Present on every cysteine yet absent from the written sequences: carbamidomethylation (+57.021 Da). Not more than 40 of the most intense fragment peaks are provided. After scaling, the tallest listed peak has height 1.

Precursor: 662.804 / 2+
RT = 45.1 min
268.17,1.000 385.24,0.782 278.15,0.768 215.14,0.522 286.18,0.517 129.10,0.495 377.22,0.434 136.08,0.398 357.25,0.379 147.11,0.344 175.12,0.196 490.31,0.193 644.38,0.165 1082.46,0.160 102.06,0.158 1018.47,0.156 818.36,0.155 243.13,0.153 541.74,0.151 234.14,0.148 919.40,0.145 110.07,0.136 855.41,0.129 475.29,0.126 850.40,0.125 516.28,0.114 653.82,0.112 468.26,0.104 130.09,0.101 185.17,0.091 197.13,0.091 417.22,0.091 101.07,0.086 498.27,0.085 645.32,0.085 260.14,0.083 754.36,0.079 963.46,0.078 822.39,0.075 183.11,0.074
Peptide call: EIYTSNHM[Oxidation]WK [90%]
Modified residues: oxidation on M8
Molecular formula: C59H85N15O18S
Matched intensity: 35%
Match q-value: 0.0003
Source protein: Inositol 1,4,5-trisphosphate-gated calcium channel ITPR1 (ITPR1, Q14643)
Protein's organism: Homo sapiens
Residues the ladder does not order: E1-I2, S5-W9
Marked peaks: 102.06 a1, 110.07 imm. H, 129.10 y1-H2O, 130.09 y1-NH3, 136.08 imm. Y, 147.11 y1, 215.14 a2, 243.13 b2, 541.74 y8 2+, 754.36 y6-CH4SO, 818.36 y6, 855.41 y7-CH4SO, 919.40 y7, 1018.47 y8-CH4SO, 1082.46 y8

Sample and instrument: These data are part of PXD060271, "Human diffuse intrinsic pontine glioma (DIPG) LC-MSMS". Sample species: Homo sapiens. Experimental condition: material: cells; extract: anti-Flag immunoprecipitation. Proteolysis was carried out with trypsin. Instrument: Q Exactive HF; fragmentation: HCD.